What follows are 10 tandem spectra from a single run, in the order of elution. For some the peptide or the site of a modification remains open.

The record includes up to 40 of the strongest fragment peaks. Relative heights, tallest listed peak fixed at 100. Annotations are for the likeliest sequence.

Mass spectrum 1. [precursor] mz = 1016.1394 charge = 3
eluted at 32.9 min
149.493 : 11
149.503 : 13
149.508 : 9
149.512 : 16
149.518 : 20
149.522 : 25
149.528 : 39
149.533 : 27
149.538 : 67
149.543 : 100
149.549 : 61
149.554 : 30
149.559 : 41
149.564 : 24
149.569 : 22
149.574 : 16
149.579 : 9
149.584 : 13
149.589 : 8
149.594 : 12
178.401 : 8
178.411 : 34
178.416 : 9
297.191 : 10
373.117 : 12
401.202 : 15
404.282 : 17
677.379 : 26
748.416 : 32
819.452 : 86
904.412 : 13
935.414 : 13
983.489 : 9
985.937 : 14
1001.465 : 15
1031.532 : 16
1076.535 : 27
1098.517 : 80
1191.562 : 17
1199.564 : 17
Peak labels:
904.41  y11
1001.47  y12 +P
1098.52  y13 +P
1199.56  y14 +T
404.28  b1 +[TMTpro]-V
677.38  b4 +SAD
748.42  b5 +A
819.45  b6 +A
1031.53  b8 +PD
1191.56  b9 +C[Carbamidomethyl]
373.12  int(PDC[Carbamidomethyl])
Candidate peptides:
#1 [TMTpro]-VSADAAPDC[Carbamidomethyl]PETSNQTPPGPGAAAGPGID and a sodium ion in place of a proton (+21.982 Da), position not fixed by the fragments, 0.40

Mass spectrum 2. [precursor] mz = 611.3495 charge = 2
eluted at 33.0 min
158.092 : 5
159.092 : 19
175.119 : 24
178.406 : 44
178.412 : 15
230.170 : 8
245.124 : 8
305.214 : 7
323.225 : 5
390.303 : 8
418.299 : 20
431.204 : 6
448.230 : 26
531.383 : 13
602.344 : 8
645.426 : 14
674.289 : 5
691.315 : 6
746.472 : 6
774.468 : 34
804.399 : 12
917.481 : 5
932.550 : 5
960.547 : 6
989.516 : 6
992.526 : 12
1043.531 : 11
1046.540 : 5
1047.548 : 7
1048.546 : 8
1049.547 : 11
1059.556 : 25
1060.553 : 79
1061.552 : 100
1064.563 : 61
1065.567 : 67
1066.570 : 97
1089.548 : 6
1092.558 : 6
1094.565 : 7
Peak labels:
175.12  y1 +R
448.23  y3 +WS
691.32  y5 +NE
804.40  y6 +I
418.30  b1 +[TMTpro]-L
531.38  b2 +I
645.43  b3 +N
774.47  b4 +E
960.55  b5 +W
158.09  y1-17
245.12  y2-17
431.20  y3-17
674.29  y5-17
390.30  a1
746.47  a4
932.55  a5
602.34  prec-18^2
159.09  imm. W
305.21  intact tag
Candidate peptides:
#1 [TMTpro]-LINEWSR, 0.99
Formula: C49[13C]7H89N13[15N]2O15; Precursor mass error: +0.5 ppm; Share of listed intensity explained: 28%; Protein's organism: Homo sapiens

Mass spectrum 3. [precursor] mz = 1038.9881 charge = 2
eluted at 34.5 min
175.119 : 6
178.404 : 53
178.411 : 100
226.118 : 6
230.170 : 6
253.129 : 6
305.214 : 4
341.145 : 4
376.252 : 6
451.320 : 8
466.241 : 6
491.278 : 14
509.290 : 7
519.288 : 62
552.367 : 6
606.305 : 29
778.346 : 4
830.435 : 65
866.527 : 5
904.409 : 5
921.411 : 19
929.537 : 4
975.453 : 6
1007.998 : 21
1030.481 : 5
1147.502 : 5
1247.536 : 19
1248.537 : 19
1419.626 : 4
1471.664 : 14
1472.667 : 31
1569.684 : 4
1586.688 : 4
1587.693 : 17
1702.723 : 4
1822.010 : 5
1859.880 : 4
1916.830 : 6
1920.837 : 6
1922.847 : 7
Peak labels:
175.12  y1 +R
519.29  y5
830.44  y8 +PVD
1471.66  y13
1586.69  y14 +N[Deamidated]
376.25  b1 +[TMTpro]-A
491.28  b2 +D
606.31  b3 +N[Deamidated]
1247.54  b8
1702.72  b13
1030.48  prec-17^2
305.21  intact tag
1248.54  b8 isotope
Candidate peptides:
#1 [TMTpro]-ADN[Deamidated]FEYSDPVDGSISR, 0.90
Formula: C83[13C]7H134N20[15N]2O34; Precursor mass error: +0.4 ppm; Share of listed intensity explained: 41%; Protein's organism: Homo sapiens

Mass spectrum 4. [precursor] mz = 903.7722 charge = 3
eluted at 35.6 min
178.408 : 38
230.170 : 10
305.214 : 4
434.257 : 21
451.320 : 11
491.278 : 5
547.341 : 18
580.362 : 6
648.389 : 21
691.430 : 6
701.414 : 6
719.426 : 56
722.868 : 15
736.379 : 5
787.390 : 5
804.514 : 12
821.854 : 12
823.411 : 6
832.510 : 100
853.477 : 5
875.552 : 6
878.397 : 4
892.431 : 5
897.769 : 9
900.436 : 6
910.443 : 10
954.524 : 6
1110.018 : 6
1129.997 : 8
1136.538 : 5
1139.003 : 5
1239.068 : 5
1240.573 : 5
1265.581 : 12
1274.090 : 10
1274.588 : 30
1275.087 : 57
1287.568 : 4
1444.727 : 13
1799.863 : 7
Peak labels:
451.32  y1 +K[TMTpro]
580.36  y2 +E
853.48  y4 +C[Carbamidomethyl]L
954.52  y5 +T
1444.73  y9
722.87  y9^2
787.39  y10^2 +E
1799.86  y12 +PE
900.44  y12^2
1110.02  y17^2
491.28  b2 +[TMTpro]-GE
736.38  b5 +SSA
823.41  b6 +S
910.44  b7 +S
1136.54  b9 +PE
1265.58  b10 +E
892.43  b7-18
897.77  prec-18^3
305.21  intact tag
Candidate peptides:
#1 [TMTpro]-GESSASSPEEPEEITC[Carbamidomethyl]LEK[TMTpro] with a sodium ion in place of a proton (+21.982 Da) (unlocalised), 0.90
Protein's organism: Homo sapiens

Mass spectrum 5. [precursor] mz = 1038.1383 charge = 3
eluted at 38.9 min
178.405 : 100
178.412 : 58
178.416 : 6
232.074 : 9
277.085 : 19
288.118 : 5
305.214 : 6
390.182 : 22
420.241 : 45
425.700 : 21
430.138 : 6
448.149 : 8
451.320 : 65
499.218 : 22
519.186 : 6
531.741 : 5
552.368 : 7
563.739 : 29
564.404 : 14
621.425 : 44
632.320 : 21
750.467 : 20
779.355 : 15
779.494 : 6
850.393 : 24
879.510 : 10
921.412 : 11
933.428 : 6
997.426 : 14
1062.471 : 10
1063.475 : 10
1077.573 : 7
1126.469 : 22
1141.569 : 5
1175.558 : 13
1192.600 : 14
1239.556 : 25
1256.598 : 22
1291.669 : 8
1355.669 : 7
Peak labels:
451.32  y1 +K[TMTpro]
564.40  y2 +L
621.43  y3 +G
750.47  y4 +E
879.51  y5 +E
1141.57  y7 +DM[Oxidation]
1256.60  y8 +D
1355.67  y9 +V
420.24  b1 +[TMTpro]-D
632.32  b3 +PD
997.43  b6 +MAM[Dioxidation]
1126.47  b7 +E
1239.56  b8 +I
1077.57  y7-64
1192.60  y8-64
1291.67  y9-64
232.07  int(C[Carbamidomethyl]A)
277.09  int(M[Oxidation]E)
288.12  int(ATD)
448.15  int(C[Carbamidomethyl]ATD)
305.21  intact tag
Candidate peptides:
#1 [TMTpro]-DPDMAM[Dioxidation]EIC[Carbamidomethyl]ATDAVDDM[Oxidation]EEGLK[TMTpro], 0.45
#2 [TMTpro]-DPDM[Dioxidation]AMEIC[Carbamidomethyl]ATDAVDDM[Oxidation]EEGLK[TMTpro], 0.45
Protein's organism: Homo sapiens

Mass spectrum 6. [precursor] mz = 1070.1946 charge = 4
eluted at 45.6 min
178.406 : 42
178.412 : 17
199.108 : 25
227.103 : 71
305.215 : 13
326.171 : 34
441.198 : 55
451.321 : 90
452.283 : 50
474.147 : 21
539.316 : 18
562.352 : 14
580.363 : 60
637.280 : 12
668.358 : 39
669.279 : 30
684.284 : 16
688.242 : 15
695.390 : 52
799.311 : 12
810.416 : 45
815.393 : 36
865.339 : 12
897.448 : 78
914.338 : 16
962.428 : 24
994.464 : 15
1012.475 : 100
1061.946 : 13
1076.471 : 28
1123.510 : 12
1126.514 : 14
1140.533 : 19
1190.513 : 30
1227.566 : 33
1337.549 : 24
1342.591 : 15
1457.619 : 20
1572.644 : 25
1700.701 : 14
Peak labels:
451.32  y1 +K[TMTpro]
580.36  y2 +E
695.39  y3 +D
810.42  y4 +D
897.45  y5 +S
1012.48  y6 +D
1140.53  y7 +Q
1227.57  y8 +S
1342.59  y9 +D
1457.62  y10 +D
1572.64  y11 +D
1700.70  y13 +GA
452.28  b1 +[TMTpro]-F
539.32  b2 +S
668.36  b3 +E
962.43  b5 +M[Dioxidation]M
1076.47  b6 +N
1190.51  b7 +N
1337.55  b8 +M[Oxidation]
562.35  y2-18
994.46  y6-18
1123.51  y7-17
1061.95  y17-18^2
199.11  int(PE-28)
227.10  int(PE)
326.17  int(DLP)
441.20  int(PEVD)
305.22  intact tag
Candidate peptides:
#1 [TMTpro]-FSEM[Dioxidation]MNNM[Oxidation]GGDEDVDLPEVDGADDDSQDSDDEK[TMTpro], 0.55
#2 [TMTpro]-FSEMM[Dioxidation]NNM[Oxidation]GGDEDVDLPEVDGADDDSQDSDDEK[TMTpro], 0.35
Protein's organism: Homo sapiens

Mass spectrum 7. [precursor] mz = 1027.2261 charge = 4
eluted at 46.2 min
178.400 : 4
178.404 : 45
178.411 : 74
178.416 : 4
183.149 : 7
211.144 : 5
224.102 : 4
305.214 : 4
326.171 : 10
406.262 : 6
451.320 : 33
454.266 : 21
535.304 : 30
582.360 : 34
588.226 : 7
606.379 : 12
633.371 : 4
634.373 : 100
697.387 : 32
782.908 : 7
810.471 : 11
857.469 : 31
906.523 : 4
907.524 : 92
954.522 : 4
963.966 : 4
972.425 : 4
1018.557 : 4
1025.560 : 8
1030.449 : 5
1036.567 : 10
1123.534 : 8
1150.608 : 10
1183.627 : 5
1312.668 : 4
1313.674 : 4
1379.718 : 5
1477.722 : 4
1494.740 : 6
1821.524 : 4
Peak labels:
451.32  y1 +K[TMTpro]
582.36  y2 +M
697.39  y3 +D
810.47  y4 +L
907.52  y5 +P
454.27  y5^2
1036.57  y6 +E
1150.61  y7 +N
1379.72  y9 +TQ
1494.74  y10 +D
406.26  b1 +[TMTpro]-T
535.30  b2 +E
634.37  b3 +V
1123.53  b8
1018.56  y6-18
1477.72  y10-17
857.47  b6-98
954.52  b7-98
1025.56  b8-98
1183.63  b10-98
1312.67  b11-98
606.38  a3
183.15  int(PL-28)
211.14  int(PL)
326.17  int(EVP)
305.21  intact tag
1313.67  b11-98 isotope
Candidate peptides:
#1 [TMTpro]-TEVPGS[Phospho]PAGTEGNC[Carbamidomethyl]QEATGPSTVDTQNEPLDMK[TMTpro], 0.95
Formula: C154[13C]14H272N41[15N]4O67PS2; Precursor mass error: -0.9 ppm; Share of listed intensity explained: 75%; Protein's organism: Homo sapiens

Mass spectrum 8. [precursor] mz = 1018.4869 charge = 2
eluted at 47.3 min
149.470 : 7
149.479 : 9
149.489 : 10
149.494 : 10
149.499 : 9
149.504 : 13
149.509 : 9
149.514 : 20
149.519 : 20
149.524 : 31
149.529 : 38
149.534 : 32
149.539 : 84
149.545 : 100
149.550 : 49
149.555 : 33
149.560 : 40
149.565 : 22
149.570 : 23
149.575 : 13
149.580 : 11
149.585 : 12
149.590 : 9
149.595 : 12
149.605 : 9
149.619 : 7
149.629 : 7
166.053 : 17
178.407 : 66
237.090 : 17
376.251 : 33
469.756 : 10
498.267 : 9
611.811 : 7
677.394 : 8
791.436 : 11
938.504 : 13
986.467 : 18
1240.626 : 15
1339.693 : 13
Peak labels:
166.05  y1 +M[Oxidation]
237.09  y2 +A
376.25  b1 +[TMTpro]-A
677.39  b4 +PGF
791.44  b6 +GG
938.50  b7 +F
1240.63  b11
1339.69  b12 +V
Candidate peptides:
#1 [TMTpro]-APGFGGFGSSAVSGGSTAAM[Oxidation], 0.90
Formula: C81[13C]7H135N21[15N]2O30S; Precursor mass error: -2.4 ppm; Share of listed intensity explained: 14%; Protein's organism: Homo sapiens

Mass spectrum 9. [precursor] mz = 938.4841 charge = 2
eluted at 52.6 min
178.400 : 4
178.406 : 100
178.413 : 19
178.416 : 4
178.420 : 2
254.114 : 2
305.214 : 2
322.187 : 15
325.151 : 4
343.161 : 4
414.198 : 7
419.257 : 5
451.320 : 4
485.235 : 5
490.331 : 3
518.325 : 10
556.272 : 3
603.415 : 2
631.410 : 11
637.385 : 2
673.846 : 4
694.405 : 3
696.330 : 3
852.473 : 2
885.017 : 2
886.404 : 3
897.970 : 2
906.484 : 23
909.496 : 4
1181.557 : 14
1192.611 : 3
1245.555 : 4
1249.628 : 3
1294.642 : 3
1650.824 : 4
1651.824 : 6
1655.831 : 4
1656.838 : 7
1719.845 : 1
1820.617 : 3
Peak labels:
322.19  y2 +FR
1245.56  y11
419.26  b1 +[TMTpro]-N
518.33  b2 +V
631.41  b3 +I
1181.56  y11-64
1294.64  y12-64
490.33  a2
603.42  a3
906.48  prec-64^2
305.21  intact tag
Candidate peptides:
#1 [TMTpro]-NVIPATM[Oxidation]SASFDFR, 0.65

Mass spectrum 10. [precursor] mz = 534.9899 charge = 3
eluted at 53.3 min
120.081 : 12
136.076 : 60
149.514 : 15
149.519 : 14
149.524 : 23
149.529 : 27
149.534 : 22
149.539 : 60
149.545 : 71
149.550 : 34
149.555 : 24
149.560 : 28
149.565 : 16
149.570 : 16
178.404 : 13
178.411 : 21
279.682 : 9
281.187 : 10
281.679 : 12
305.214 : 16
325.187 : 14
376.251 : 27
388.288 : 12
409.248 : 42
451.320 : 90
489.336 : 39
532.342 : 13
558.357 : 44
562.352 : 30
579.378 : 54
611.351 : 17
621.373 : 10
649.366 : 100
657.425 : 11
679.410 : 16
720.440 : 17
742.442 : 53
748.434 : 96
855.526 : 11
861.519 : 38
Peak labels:
451.32  y1 +K[TMTpro]
579.38  y2 +Q
742.44  y3 +Y
855.53  y4 +L
376.25  b1 +[TMTpro]-A
489.34  b2 +L
649.37  b3 +C[Carbamidomethyl]
748.43  b4 +V
861.52  b5 +L
562.35  y2-17
281.68  y2-17^2
621.37  a3
720.44  a4
136.08  imm. Y
305.21  intact tag
Candidate peptides:
#1 [TMTpro]-ALC[Carbamidomethyl]VLYQK[TMTpro], 0.99
Formula: C61[13C]14H125N13[15N]4O18S; Precursor mass error: +1.1 ppm; Share of listed intensity explained: 53%; Protein's organism: Homo sapiens

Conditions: The material is from Homo sapiens. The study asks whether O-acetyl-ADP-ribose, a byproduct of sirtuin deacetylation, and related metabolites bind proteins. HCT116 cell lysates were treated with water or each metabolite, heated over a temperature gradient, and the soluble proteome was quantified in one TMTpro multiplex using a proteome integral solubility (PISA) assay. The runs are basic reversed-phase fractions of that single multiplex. The sample: strain: HCT116; material: cell lysate; extract: soluble fraction after 48-58 °C heat gradient; multiplexed treatments: water control, O-acetyl-ADP-ribose, ADP-ribose, nicotinamide, NAD, AMP (1 mM each). The digesting enzyme was trypsin. How were the spectra acquired? On Orbitrap Fusion Lumos, using HCD.